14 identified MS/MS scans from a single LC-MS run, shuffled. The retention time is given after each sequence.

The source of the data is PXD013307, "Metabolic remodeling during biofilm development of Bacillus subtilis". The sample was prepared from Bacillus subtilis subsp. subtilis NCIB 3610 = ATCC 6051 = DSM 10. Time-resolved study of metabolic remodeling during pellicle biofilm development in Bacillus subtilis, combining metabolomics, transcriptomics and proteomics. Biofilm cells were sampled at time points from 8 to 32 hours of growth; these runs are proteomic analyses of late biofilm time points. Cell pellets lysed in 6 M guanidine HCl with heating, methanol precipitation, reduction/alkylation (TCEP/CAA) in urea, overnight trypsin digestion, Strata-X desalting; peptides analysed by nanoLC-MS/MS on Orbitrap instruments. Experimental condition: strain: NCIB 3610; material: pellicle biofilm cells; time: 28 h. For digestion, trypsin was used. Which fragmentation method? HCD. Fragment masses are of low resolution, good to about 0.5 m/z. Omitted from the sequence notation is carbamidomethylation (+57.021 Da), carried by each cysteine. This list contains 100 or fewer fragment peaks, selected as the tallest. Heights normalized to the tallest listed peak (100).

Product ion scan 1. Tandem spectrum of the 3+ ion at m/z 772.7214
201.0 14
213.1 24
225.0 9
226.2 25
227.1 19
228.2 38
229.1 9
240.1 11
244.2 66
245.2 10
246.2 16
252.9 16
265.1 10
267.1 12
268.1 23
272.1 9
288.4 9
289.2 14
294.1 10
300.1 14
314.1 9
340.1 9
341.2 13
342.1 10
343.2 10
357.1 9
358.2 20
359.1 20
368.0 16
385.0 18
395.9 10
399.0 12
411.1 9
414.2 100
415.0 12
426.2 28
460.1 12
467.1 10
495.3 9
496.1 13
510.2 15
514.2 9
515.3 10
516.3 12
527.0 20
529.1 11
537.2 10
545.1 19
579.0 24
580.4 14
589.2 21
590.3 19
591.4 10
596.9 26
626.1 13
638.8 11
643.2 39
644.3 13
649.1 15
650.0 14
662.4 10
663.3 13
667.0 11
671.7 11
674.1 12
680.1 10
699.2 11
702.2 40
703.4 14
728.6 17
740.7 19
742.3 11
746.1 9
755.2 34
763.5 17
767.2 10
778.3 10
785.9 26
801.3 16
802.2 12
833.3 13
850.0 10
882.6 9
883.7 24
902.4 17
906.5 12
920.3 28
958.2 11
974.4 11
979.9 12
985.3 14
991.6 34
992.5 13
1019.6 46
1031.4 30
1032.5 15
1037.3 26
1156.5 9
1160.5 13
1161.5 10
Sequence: IRDMFVASVHEGLDKMENPK (99%)
Peak assignments: {"y2-H2O": 226.2, "y2": 244.2, "y3-NH3": 341.2, "y3": 358.2, "b9++": 510.2, "b4": 516.3, "b10++": 579.0, "b11++": 643.2, "b5": 663.3, "b13++": 728.6, "y13++": 742.3, "b14++": 785.9, "b7": 833.3, "b15++": 850.0, "y8": 974.4, "b17++": 979.9, "a9": 991.6, "b9": 1019.6, "y9": 1031.4, "y9 iso1": 1032.5, "b10": 1156.5, "y10": 1160.5, "y10 iso1": 1161.5}
Recorded at 38.6 min

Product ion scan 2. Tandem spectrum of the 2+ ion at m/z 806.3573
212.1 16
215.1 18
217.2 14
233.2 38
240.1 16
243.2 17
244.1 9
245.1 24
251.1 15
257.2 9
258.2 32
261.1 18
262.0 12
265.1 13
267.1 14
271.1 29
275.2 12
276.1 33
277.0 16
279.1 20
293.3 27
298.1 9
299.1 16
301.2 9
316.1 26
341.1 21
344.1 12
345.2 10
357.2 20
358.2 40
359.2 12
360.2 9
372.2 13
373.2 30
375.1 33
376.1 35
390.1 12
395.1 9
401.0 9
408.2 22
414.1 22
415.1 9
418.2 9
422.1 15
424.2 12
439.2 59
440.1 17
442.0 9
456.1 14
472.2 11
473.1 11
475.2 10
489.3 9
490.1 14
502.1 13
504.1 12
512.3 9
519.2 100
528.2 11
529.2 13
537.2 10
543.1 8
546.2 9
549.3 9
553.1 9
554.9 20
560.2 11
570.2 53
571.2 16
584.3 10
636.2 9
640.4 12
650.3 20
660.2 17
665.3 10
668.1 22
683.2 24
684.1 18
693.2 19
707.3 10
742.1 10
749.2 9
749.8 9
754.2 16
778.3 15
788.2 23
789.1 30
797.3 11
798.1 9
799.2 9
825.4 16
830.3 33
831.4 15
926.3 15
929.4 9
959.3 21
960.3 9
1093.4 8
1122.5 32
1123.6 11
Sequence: NPYDYEFLMYEK (99%)
Peak assignments: {"b2": 212.1, "y2": 276.1, "b3-NH3": 358.2, "b3-NH3 iso1": 359.2, "b3": 375.1, "y3-NH3": 422.1, "y3": 439.2, "y3 iso1": 440.1, "b4-H2O": 472.2, "b4-NH3": 473.1, "b4": 490.1, "y4": 570.2, "y4 iso1": 571.2, "b5-NH3": 636.2, "y5-H2O": 665.3, "y5": 683.2, "precursor-H2O++": 797.3, "y6": 830.3, "y6 iso1": 831.4, "b7": 929.4, "y7": 959.3, "y7 iso1": 960.3, "y8": 1122.5, "y8 iso1": 1123.6}
Recorded at 47.1 min

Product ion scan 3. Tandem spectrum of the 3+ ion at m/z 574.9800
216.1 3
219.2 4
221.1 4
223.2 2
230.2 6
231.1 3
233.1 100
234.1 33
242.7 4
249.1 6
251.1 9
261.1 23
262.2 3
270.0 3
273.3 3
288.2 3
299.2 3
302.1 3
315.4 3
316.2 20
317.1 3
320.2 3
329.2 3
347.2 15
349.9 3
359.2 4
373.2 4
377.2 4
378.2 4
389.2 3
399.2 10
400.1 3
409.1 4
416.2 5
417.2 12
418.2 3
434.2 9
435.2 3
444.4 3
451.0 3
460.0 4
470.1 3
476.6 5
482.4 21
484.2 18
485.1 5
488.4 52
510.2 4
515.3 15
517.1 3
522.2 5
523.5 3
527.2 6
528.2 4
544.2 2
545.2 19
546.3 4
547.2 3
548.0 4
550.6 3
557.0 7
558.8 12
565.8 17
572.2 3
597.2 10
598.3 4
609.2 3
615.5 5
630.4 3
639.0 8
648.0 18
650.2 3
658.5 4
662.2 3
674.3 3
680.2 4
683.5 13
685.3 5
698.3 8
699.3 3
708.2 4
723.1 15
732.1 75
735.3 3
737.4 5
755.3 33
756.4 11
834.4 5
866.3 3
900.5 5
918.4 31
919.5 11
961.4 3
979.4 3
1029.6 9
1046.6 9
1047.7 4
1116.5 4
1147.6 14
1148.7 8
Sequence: FLPAFTQYGTLHLSK (99%)
Peak assignments: {"y2-H2O": 216.1, "a2": 233.1, "y2": 234.1, "b2": 261.1, "y3-H2O": 329.2, "y3": 347.2, "y7++": 378.2, "y4": 484.2, "y4 iso1": 485.1, "y13+++": 488.4, "y5": 597.2, "y5 iso1": 598.3, "y11++": 648.0, "y12++": 683.5, "y6": 698.3, "y6 iso1": 699.3, "y13++": 732.1, "y7": 755.3, "y7 iso1": 756.4, "y8": 918.4, "y8 iso1": 919.5, "y9": 1046.6, "y9 iso1": 1047.7, "y10": 1147.6, "y10 iso1": 1148.7}
Recorded at 47.9 min

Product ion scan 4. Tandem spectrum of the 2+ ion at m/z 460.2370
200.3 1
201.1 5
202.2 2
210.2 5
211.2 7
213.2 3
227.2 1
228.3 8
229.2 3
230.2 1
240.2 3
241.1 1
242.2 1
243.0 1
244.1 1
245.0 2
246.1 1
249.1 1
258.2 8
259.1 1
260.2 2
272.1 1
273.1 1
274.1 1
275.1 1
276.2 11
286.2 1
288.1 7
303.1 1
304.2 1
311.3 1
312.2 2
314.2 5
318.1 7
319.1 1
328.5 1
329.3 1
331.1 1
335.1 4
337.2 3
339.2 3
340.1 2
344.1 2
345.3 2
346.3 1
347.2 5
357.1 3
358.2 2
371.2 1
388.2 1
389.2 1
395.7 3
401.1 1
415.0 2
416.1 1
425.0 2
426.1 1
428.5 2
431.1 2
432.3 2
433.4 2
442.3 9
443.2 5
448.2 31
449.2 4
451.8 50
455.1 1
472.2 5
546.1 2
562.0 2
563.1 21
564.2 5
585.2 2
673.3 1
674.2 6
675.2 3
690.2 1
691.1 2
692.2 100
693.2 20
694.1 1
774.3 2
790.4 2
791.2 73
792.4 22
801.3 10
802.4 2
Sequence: KVEDICR (99%)
Peak assignments: {"b2-H2O": 210.2, "b2-NH3": 211.2, "b2": 228.3, "y2-NH3": 318.1, "y2": 335.1, "b3-H2O": 339.2, "b3": 357.1, "y3": 448.2, "y3 iso1": 449.2, "b4": 472.2, "y4": 563.1, "y4 iso1": 564.2, "y5-H2O": 674.2, "y5": 692.2, "y5 iso1": 693.2, "y6": 791.2, "y6 iso1": 792.4}
Recorded at 17.3 min

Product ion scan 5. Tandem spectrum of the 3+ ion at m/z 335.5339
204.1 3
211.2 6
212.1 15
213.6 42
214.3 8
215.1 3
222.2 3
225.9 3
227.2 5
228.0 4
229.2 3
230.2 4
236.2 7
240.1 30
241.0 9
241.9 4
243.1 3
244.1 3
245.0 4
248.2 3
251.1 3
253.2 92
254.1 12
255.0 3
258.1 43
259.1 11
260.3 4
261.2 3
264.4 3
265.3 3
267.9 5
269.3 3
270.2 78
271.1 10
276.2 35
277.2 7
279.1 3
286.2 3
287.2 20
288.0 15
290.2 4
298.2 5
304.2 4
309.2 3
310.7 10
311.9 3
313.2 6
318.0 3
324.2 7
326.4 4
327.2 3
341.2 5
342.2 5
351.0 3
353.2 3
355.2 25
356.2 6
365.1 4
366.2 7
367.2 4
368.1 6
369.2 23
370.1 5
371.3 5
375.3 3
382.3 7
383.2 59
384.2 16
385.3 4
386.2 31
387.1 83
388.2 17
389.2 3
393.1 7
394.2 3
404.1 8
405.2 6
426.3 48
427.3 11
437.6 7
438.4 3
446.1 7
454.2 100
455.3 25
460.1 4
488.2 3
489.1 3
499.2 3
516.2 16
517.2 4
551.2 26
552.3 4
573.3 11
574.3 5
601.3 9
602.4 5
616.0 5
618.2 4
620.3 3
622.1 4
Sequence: LRLAFQEK (98%)
Peak assignments: {"b2": 270.2, "y4++ or y2": 276.2, "a3": 355.2, "b3": 383.2, "b3 iso1": 384.2, "y3": 404.1, "b4": 454.2, "b4 iso1": 455.3, "y4": 551.2, "y4 iso1": 552.3, "b5": 601.3}
Recorded at 30.2 min

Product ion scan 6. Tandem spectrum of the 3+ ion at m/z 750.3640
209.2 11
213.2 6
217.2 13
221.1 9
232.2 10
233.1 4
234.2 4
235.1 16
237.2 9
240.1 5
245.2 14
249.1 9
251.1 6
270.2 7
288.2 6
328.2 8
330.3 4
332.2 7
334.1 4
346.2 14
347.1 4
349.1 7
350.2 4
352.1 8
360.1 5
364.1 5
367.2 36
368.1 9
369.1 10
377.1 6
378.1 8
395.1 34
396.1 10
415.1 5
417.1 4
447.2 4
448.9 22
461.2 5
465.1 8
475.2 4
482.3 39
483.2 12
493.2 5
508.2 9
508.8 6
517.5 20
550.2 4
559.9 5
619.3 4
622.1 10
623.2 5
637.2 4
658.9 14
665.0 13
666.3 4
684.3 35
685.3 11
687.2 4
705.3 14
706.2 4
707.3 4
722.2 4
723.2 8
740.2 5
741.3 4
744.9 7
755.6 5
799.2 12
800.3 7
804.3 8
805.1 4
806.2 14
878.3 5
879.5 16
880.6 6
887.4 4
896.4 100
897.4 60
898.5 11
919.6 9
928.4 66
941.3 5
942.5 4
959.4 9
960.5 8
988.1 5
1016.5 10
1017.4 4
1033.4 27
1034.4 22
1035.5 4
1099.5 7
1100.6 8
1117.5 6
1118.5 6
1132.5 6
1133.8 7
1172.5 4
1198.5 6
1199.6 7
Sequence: ASVHPFTFETVHPDSDLHGR (99%)
Peak assignments: {"y2": 232.2, "b3-H2O": 240.1, "y3-NH3": 352.1, "a4": 367.2, "y3": 369.1, "b4-H2O": 377.1, "y10+++ or b4-NH3": 378.1, "b4": 395.1, "b4 iso1": 396.1, "y8++ or y12-H2O+++": 448.9, "y4": 482.3, "y4 iso1": 483.2, "y6-H2O": 666.3, "y6": 684.3, "y6 iso1": 685.3, "b7": 740.2, "y7": 799.2, "y7 iso1": 800.3, "y14++": 806.2, "y15++": 879.5, "b8": 887.4, "y8": 896.4, "y8 iso1": 897.4, "y16++": 928.4, "b9": 1016.5, "b9 iso1": 1017.4, "y9": 1033.4, "y9 iso1": 1034.4, "b10-H2O": 1099.5, "b10": 1117.5, "y10": 1132.5, "b11-H2O": 1198.5}
Recorded at 34.2 min

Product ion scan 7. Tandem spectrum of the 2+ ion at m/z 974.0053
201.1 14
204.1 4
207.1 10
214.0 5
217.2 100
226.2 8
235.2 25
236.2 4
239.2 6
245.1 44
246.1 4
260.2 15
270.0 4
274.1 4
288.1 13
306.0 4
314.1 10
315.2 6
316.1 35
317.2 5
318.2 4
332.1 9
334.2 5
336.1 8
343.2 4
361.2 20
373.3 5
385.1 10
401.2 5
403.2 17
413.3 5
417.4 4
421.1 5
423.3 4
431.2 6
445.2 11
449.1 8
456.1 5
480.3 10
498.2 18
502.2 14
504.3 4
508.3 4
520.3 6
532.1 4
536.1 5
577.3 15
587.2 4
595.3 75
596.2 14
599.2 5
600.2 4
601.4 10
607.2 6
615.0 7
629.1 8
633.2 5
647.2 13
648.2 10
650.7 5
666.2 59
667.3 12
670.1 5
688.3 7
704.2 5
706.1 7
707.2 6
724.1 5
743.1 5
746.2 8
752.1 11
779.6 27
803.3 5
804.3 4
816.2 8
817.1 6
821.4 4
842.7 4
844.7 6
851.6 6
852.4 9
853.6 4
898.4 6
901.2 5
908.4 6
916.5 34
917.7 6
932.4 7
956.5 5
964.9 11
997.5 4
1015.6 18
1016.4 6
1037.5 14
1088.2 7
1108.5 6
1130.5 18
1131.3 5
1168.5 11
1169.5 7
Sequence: MIAESDVADVHIAPHTLK (99%)
Peak assignments: {"a2": 217.2, "b2": 245.1, "y2": 260.2, "a3": 288.1, "b3": 316.1, "y3-H2O": 343.2, "y3": 361.2, "b4": 445.2, "y4-H2O": 480.3, "y4": 498.2, "a5": 504.3, "y5-H2O": 577.3, "y5": 595.3, "y5 iso1": 596.2, "y11++": 601.4, "b6": 647.2, "y6": 666.2, "y6 iso1": 667.3, "b7": 746.2, "y14++": 752.1, "y7": 779.6, "y16++": 852.4, "y8": 916.5, "y8 iso1": 917.7, "b9": 932.4, "precursor-H2O++": 964.9, "y9-H2O": 997.5, "y9": 1015.6, "y9 iso1": 1016.4, "y10": 1130.5, "y10 iso1": 1131.3, "b11": 1168.5, "b11 iso1": 1169.5}
Recorded at 35.2 min

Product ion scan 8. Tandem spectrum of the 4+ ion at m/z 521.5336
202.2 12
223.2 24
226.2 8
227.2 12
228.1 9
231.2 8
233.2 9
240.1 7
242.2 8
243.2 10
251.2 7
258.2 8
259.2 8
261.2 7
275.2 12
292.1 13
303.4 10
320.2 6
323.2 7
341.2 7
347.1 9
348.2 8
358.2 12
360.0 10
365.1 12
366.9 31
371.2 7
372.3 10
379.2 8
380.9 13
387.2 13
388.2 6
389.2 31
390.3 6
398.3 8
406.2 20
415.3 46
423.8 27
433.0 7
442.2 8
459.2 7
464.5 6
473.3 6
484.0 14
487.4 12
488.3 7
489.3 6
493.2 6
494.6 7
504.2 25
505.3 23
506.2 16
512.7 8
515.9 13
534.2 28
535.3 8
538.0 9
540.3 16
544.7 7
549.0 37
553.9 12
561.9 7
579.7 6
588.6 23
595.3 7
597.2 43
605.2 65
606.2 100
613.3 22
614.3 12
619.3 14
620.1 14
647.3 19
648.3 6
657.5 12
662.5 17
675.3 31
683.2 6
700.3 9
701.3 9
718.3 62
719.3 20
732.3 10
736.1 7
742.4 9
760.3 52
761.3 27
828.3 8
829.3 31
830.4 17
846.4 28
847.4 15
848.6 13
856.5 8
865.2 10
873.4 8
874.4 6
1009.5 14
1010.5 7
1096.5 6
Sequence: LIKEEFINSYQLTDNKK (99%)
Peak assignments: {"b2": 227.2, "y2-NH3": 258.2, "y2": 275.2, "y3-H2O": 371.2, "b6++": 380.9, "y3": 389.2, "y3 iso1": 390.3, "y7++": 423.8, "y4": 504.2, "y13+++": 534.2, "b9++": 538.0, "y9++": 549.0, "b5-H2O": 595.3, "y5": 605.2, "y10++": 606.2, "b5": 613.3, "b10++": 619.3, "y11++": 662.5, "b11++": 683.2, "y6": 718.3, "y6 iso1": 719.3, "b6-H2O": 742.4, "b6": 760.3, "b6 iso1": 761.3, "y7-NH3": 829.3, "y7-NH3 iso1": 830.4, "y7": 846.4, "y7 iso1": 847.4, "y14++": 865.2, "b7": 873.4, "y8": 1009.5, "y8 iso1": 1010.5, "y9": 1096.5}
Recorded at 35.0 min

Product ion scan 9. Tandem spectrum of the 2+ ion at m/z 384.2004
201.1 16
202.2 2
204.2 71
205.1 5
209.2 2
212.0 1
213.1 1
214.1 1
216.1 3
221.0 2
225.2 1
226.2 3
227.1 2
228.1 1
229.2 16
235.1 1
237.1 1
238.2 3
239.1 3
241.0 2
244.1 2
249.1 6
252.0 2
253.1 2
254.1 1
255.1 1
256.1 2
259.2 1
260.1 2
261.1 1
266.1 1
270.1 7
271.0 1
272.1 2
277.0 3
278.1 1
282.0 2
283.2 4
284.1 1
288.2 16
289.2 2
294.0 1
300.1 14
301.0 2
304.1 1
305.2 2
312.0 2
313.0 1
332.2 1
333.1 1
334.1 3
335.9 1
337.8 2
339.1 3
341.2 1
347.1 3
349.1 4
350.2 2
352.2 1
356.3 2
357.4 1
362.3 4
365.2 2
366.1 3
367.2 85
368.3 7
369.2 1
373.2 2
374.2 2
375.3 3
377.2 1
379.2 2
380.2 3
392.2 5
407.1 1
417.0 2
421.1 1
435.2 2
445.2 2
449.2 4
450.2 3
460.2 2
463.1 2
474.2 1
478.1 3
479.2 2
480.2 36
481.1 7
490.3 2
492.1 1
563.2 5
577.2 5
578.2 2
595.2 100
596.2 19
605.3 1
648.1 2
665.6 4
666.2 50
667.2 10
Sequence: TADLYGK (99%)
Peak assignments: {"y2": 204.2, "a3": 260.1, "b3-H2O": 270.1, "b3": 288.2, "y3-H2O": 349.1, "y3": 367.2, "y3 iso1": 368.3, "y4": 480.2, "y4 iso1": 481.1, "y5-H2O": 577.2, "y5": 595.2, "y5 iso1": 596.2, "y6": 666.2, "y6 iso1": 667.2}
Recorded at 19.5 min

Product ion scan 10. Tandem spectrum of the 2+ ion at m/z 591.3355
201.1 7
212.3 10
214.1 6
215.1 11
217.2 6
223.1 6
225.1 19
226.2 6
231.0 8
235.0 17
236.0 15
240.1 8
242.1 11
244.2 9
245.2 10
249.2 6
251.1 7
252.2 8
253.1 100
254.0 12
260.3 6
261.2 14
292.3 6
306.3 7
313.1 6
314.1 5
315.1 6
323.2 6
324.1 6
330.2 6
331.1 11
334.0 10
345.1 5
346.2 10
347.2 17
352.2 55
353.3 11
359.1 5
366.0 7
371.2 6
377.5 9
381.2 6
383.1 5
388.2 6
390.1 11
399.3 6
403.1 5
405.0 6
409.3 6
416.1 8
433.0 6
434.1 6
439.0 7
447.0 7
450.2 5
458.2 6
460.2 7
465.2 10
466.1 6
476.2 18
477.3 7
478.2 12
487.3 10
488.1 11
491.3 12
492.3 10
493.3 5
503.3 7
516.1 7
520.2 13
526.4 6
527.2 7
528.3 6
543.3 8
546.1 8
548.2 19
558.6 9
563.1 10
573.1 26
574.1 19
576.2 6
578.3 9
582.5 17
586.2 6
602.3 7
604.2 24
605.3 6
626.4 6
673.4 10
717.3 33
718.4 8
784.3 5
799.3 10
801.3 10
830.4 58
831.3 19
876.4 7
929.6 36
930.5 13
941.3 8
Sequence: DHVLLITGGTR (99%)
Peak assignments: {"a2": 225.1, "b2-H2O": 235.0, "b2": 253.1, "b3-H2O": 334.0, "b3": 352.2, "b3 iso1": 353.3, "y4": 390.1, "b4": 465.2, "y5": 491.3, "b5": 578.3, "precursor-H2O++": 582.5, "y6": 604.2, "y6 iso1": 605.3, "b6-H2O": 673.4, "y7": 717.3, "y7 iso1": 718.4, "y8": 830.4, "y8 iso1": 831.3, "y9": 929.6, "y9 iso1": 930.5}
Recorded at 31.6 min

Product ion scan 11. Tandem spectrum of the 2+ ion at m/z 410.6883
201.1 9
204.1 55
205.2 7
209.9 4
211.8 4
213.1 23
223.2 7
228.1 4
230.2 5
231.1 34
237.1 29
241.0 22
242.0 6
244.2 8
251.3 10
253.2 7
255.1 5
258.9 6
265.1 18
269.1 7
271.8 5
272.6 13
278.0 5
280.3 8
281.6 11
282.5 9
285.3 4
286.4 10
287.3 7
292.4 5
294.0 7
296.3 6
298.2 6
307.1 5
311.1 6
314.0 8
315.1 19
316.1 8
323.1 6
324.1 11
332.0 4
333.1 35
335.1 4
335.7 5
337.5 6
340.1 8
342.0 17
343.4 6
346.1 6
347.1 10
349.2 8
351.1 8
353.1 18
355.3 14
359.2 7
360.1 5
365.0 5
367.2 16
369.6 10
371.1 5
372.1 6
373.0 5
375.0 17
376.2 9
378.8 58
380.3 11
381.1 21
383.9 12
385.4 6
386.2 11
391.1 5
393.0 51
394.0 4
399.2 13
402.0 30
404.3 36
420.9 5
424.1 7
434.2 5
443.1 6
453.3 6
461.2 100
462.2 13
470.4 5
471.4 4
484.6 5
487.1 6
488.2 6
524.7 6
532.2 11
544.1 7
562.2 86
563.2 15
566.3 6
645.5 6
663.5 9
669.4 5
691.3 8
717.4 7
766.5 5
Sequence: EETGAEGK (99%)
Peak assignments: {"y2": 204.1, "a2": 231.1, "b2-H2O": 241.0, "y6++": 281.6, "y3-H2O": 315.1, "y3": 333.1, "b3-H2O": 342.0, "y4-H2O": 386.2, "b4-H2O": 399.2, "precursor-H2O++": 402.0, "y4": 404.3, "y5": 461.2, "y5 iso1": 462.2, "b5": 488.2, "y6": 562.2, "y6 iso1": 563.2, "y7": 691.3}
Recorded at 13.5 min

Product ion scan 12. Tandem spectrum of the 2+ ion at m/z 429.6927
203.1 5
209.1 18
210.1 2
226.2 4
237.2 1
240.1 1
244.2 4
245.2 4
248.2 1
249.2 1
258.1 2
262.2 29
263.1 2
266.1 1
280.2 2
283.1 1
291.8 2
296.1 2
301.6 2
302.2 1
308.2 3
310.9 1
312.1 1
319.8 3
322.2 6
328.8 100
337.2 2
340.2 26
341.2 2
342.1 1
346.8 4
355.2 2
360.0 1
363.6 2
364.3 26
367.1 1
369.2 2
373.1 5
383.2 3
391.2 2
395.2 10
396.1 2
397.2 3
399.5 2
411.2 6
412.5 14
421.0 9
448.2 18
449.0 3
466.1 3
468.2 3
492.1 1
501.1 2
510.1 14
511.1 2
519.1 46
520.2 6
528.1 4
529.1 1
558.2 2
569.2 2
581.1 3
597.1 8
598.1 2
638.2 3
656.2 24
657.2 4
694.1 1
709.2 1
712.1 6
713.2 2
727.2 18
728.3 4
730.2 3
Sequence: MAHAGEDK (99%)
Peak assignments: {"b2": 203.1, "y2-H2O": 244.2, "y2": 262.2, "b3-H2O": 322.2, "y6++": 328.8, "b3": 340.2, "y7++": 364.3, "y3-H2O": 373.1, "b4": 411.2, "y4": 448.2, "y4 iso1": 449.0, "b5": 468.2, "y5": 519.1, "y5 iso1": 520.2, "a6": 569.2, "b6": 597.1, "b6 iso1": 598.1, "y6-H2O": 638.2, "y6": 656.2, "y6 iso1": 657.2, "b7": 712.1, "b7 iso1": 713.2, "y7": 727.2, "y7 iso1": 728.3}
Recorded at 13.9 min

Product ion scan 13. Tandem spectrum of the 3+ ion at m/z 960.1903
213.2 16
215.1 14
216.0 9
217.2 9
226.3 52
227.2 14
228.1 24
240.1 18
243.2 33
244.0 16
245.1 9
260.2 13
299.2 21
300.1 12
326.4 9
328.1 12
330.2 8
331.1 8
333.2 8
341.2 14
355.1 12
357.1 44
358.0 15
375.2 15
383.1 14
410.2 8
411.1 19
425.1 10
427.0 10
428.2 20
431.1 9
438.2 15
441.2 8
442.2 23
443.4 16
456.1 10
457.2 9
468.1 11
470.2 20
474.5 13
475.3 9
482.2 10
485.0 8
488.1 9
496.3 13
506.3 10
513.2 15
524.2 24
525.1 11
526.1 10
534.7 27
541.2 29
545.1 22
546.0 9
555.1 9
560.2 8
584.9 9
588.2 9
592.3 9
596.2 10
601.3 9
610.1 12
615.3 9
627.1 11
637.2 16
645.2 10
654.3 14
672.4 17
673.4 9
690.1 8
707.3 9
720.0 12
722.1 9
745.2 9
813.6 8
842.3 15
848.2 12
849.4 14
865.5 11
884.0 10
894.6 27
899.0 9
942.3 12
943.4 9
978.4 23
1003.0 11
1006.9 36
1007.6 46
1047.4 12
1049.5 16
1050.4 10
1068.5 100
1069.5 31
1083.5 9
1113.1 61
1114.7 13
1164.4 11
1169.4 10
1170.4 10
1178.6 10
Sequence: LIHDGDTLIAGGFGLCGIPEQLILSIR (99%)
Peak assignments: {"y3": 375.2, "y4": 488.1, "y5": 601.3, "y7": 842.3, "b17++ or y15-H2O++": 849.4, "b8": 865.5, "b9": 978.4, "y19++": 1007.6, "b10": 1049.5, "b10 iso1": 1050.4, "y9": 1068.5, "y9 iso1": 1069.5, "y21++": 1114.7}
Recorded at 68.9 min

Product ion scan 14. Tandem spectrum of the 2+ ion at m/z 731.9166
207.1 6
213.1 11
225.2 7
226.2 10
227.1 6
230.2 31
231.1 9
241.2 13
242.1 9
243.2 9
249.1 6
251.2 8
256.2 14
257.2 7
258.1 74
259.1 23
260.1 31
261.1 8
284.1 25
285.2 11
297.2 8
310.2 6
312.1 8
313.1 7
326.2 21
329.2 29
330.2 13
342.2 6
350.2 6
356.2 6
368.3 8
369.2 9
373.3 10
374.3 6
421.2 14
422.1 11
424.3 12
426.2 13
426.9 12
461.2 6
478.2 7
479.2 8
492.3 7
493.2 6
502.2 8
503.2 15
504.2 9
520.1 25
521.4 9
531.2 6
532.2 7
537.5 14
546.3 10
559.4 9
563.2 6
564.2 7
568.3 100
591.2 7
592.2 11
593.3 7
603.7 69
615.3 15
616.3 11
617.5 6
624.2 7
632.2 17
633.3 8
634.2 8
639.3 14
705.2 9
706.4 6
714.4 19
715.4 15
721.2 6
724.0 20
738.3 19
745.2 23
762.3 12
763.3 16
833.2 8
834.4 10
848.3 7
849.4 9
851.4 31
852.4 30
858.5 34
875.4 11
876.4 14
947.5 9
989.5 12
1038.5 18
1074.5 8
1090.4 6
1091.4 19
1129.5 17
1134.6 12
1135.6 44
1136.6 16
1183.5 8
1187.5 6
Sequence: WAAPWHVIEIIK (99%)
Peak assignments: {"a2": 230.2, "b2": 258.1, "y2": 260.1, "b3": 329.2, "y3-NH3": 356.2, "y3": 373.3, "b4": 426.2, "y4": 502.2, "y9++": 568.3, "y10++": 603.7, "y5": 615.3, "y6": 714.4, "a6": 721.2, "b7": 848.3, "y7": 851.4, "b9": 1090.4, "y9": 1134.6, "y10-H2O": 1187.5}
Recorded at 53.4 min